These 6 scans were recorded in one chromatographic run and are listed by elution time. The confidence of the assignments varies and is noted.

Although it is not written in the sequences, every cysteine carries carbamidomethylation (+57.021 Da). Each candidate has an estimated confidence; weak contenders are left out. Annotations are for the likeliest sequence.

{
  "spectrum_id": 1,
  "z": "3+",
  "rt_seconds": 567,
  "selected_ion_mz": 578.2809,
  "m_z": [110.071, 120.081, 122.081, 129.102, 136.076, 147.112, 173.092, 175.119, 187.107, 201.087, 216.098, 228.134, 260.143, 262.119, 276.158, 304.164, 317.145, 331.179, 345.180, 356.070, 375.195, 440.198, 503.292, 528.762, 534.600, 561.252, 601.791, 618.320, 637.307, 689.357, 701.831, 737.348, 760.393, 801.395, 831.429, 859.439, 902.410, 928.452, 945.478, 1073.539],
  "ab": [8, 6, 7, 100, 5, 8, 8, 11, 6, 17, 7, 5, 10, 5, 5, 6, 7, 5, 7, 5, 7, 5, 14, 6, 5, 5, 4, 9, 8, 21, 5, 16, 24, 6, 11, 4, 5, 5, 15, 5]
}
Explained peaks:
m/z 689.357: y7
m/z 760.393: y8 +A
m/z 831.429: y9 +A
m/z 801.395: y16++
m/z 534.600: y16+++
m/z 201.087: b2 +EA
m/z 173.092: a2
Suggested sequence: EAERDAEVAAELAASAQ as its M+2 isotope
Conf.: 0.35
Close rivals: none close

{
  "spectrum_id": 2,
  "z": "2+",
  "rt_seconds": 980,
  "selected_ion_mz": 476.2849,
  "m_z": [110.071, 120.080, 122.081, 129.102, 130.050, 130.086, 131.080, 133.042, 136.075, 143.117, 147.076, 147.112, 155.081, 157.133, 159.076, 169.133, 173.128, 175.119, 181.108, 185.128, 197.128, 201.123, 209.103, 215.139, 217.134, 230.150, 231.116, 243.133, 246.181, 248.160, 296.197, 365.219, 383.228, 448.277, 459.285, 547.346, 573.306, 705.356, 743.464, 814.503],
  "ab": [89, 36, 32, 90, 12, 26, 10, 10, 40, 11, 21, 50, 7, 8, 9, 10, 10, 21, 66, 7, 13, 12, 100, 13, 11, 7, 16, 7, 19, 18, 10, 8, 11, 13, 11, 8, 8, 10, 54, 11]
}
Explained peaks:
m/z 147.112: y1 +K
m/z 248.160: y2 +T
m/z 448.277: y4 +SL
m/z 547.346: y5 +V
m/z 743.464: y7 +PV
m/z 814.503: y8 +A
m/z 209.103: b2 +HA
m/z 129.102: y1-H2O
m/z 130.086: y1-NH3
m/z 230.150: y2-H2O
m/z 181.108: a2
m/z 169.133: int PV-CO
m/z 173.128: int SL-CO
m/z 197.128: int PV
m/z 201.123: int SL
m/z 215.139: int LT
m/z 296.197: int PVV
m/z 383.228: int PVVS
m/z 110.071: immonium H
Suggested sequence: HAPVVSLTK
Conf.: 0.99
Close rivals: none close
Bond coverage: 6 of 8; Order not fixed by the main ion series: P3-V4, S6-L7

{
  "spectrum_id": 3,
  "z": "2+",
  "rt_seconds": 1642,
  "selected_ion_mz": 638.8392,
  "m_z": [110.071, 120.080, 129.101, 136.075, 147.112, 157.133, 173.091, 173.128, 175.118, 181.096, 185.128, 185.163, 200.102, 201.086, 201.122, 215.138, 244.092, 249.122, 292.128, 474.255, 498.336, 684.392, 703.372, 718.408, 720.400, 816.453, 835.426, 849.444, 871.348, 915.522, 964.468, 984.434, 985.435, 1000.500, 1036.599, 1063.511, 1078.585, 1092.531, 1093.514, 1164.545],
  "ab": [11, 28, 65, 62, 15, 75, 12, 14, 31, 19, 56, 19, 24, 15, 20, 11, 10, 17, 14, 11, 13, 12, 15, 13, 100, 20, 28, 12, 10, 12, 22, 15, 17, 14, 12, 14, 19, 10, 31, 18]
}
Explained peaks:
m/z 147.112: y1 +K
m/z 718.408: y7
m/z 849.444: y8 +M
m/z 1092.531: y10 +NE
m/z 185.128: b2 +AI
m/z 129.101: y1-H2O
m/z 157.133: a2
Suggested sequence: AINEMTAITGQK
Conf.: 0.65
Close rivals: none close

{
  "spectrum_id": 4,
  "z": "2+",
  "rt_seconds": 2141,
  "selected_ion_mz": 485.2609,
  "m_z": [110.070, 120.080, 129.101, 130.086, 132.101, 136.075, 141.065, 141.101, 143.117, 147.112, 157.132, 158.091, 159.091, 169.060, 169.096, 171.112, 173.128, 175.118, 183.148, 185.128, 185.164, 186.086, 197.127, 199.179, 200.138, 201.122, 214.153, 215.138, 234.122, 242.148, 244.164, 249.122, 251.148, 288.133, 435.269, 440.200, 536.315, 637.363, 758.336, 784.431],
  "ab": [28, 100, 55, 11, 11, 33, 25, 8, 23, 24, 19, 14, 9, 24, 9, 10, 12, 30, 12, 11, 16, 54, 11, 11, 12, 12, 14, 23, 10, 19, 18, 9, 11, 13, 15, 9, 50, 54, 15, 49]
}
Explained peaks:
m/z 175.118: y1 +R
m/z 435.269: y3 +FI
m/z 536.315: y4 +T
m/z 637.363: y5 +T
m/z 784.431: y6 +F
m/z 186.086: b2 +AN
m/z 169.060: b2-NH3
m/z 158.091: a2
m/z 249.122: int FT
m/z 120.080: immonium F
Suggested sequence: ANFTTFIR
Conf.: 0.99
Close rivals: none close
Bond coverage: 5 of 7; Order not fixed by the main ion series: A1-N2, F6-I7

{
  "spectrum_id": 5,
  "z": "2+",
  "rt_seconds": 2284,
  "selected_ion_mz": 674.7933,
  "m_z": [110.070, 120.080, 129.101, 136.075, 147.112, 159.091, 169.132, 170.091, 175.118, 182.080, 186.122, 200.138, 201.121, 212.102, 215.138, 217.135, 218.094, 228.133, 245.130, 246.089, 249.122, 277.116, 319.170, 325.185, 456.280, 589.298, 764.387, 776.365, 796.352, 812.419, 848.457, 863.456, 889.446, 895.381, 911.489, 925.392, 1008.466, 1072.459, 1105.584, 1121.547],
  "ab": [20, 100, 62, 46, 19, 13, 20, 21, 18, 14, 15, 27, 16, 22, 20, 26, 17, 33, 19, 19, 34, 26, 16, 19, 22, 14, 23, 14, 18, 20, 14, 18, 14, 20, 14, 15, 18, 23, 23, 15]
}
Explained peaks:
m/z 175.118: y1 +R
m/z 319.170: y3 +GS
m/z 796.352: y7
m/z 925.392: y8 +E
m/z 1072.459: y9 +F
m/z 277.116: b2 +FE
m/z 249.122: a2
m/z 120.080: immonium F
Suggested sequence: FEFENFTDGSR
Conf.: 0.99
Close rivals: none close
Bond coverage: 5 of 10; Order not fixed by the main ion series: F1-E2, N5-D8, G9-S10

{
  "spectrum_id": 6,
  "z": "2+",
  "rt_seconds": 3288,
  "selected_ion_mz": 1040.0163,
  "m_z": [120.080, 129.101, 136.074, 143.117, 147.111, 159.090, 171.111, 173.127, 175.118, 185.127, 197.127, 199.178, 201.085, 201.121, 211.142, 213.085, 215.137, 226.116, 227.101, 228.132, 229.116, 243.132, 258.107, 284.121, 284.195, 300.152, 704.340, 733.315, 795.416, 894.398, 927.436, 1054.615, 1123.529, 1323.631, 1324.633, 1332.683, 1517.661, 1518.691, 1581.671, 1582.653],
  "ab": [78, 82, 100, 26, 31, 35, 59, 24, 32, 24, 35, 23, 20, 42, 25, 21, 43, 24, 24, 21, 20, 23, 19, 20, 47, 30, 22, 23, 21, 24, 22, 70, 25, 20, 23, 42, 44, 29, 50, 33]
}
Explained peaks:
m/z 147.111: y1 +K
m/z 1123.529: y11
m/z 1323.631: y13 +TV
m/z 300.152: b3 +DAL
m/z 129.101: y1-H2O
m/z 120.080: immonium F
m/z 1324.633: y13 isotope
Suggested sequence: DALLENVTVAADGTIDFADK as its M+1 isotope
Conf.: 0.30
Close rivals: none close

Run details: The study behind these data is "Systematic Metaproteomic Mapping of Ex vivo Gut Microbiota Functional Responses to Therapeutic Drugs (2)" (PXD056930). Recorded for this sample: organism: human gut metagenome; material: feces (ex vivo cultured gut microbiota). The proteins underwent trypsin digestion. Acquired on Orbitrap Exploris 480 with HCD.